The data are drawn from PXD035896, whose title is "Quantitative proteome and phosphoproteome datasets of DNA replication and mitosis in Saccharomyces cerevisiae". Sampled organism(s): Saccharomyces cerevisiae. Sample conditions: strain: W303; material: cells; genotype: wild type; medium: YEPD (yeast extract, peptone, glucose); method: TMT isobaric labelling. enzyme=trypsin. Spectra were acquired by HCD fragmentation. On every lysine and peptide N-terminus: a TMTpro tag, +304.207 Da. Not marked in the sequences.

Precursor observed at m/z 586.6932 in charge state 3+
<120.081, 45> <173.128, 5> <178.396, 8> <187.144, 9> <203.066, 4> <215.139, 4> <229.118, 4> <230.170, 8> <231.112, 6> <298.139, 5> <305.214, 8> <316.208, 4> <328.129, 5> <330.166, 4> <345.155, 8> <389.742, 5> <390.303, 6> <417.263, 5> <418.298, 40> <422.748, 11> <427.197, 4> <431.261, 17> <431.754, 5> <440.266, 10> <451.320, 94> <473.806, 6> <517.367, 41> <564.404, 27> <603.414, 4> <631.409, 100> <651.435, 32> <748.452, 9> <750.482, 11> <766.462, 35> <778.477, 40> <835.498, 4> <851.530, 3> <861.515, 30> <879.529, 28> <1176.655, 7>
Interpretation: LVNFTLDSLK
Confidence in the match: 99%
Chemical formula: C69[13C]14H138N14[15N]4O22; Theoretical neutral mass: 1757.0584 Da; Bond coverage: 9 of 9; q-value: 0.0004; From protein: Small ribosomal subunit protein mS46 (RSM28, Q03430); Position in protein: 225-234
Assignments:
<120.081, 45>[immonium F] <173.128, 5>[?] <178.396, 8>[?] <187.144, 9>[TL-CO internal] <203.066, 4>[DS internal] <215.139, 4>[TL internal] <229.118, 4>[LD internal] <230.170, 8>[?] <231.112, 6>[?] <298.139, 5>[?] <305.214, 8>[whole tag] <316.208, 4>[?] <328.129, 5>[?] <330.166, 4>[TLD internal] <345.155, 8>[?] <389.742, 5>[?] <390.303, 6>[a1] <417.263, 5>[?] <418.298, 40>[b1] <422.748, 11>[?] <427.197, 4>[?] <431.261, 17>[?] <431.754, 5>[?] <440.266, 10>[?] <451.320, 94>[y1] <473.806, 6>[?] <517.367, 41>[b2] <564.404, 27>[y2] <603.414, 4>[a3] <631.409, 100>[b3] <651.435, 32>[y3] <748.452, 9>[y4-H2O] <750.482, 11>[a4] <766.462, 35>[y4] <778.477, 40>[b4] <835.498, 4>[?] <851.530, 3>[a5] <861.515, 30>[b5-H2O] <879.529, 28>[b5] <1176.655, 7>[b8-H2O]